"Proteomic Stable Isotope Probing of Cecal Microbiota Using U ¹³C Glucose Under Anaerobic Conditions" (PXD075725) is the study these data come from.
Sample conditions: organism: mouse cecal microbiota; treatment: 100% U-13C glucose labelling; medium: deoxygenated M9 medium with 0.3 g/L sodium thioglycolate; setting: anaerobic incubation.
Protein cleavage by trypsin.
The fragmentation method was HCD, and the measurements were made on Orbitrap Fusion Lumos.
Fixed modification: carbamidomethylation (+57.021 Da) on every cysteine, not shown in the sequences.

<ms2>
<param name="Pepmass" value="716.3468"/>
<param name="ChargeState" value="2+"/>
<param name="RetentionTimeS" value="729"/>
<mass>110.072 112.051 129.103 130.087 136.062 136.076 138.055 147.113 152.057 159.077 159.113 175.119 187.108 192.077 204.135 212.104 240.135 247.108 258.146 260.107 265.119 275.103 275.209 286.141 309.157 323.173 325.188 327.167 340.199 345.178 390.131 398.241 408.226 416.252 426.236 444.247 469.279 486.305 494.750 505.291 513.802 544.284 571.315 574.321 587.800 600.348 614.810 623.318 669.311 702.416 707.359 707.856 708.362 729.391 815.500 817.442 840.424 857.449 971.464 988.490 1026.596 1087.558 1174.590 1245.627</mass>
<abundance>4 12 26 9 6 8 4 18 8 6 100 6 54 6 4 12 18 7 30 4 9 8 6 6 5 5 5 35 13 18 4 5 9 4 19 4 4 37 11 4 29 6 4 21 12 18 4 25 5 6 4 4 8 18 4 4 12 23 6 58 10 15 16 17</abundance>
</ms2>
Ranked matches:
1. AYDHQLVDQSAGK - toss-up
Fragment matches: 110.072 (imm. H), 129.103 (y(1)-18), 130.087 (y(1)-17), 136.076 (imm. Y), 147.113 (y(1)), 187.108 (y(2)-17), 204.135 (y(2)), 258.146 (y(3)-17), 345.178 (y(4)-17), 817.442 (y(8))